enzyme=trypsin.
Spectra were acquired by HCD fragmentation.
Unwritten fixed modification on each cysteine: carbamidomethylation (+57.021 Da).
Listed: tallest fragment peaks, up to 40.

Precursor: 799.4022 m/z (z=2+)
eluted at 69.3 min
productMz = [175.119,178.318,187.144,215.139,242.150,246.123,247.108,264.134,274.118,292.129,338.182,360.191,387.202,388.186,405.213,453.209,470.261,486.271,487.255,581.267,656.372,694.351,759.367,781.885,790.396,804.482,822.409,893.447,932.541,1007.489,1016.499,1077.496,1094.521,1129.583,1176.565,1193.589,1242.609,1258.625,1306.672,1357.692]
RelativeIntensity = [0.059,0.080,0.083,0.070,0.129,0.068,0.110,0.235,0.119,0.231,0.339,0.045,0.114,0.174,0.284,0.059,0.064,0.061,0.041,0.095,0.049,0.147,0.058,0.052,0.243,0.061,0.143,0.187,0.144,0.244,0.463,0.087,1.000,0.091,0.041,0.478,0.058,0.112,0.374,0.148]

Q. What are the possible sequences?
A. QYLVSNAQLQDYR, 0.99

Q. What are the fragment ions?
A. 175.119 [y(1)]; 242.150 [int QL]; 264.134 [a(2)]; 274.118 [b(2)-H2O]; 292.129 [b(2)]; 338.182 [y(2)]; 387.202 [b(3)-H2O]; 388.186 [b(3)-NH3]; 405.213 [b(3)]; 453.209 [y(3)]; 486.271 [b(4)-H2O]; 487.255 [b(4)-NH3]; 581.267 [y(4)]; 694.351 [y(5)]; 759.367 [b(7)-NH3]; 790.396 [precursor-H2O^2]; 822.409 [y(6)]; 893.447 [y(7)]; 1007.489 [y(8)]; 1077.496 [y(9)-NH3]; 1094.521 [y(9)]; 1176.565 [y(10)-NH3]; 1193.589 [y(10)]; 1242.609 [b(11)-H2O]; 1306.672 [y(11)]

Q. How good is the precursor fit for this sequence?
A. Error +0.1 ppm vs. calculated m/z 799.4021.

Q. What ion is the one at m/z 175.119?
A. It is y(1) at m/z 175.119: the last residue (R), charge 1+.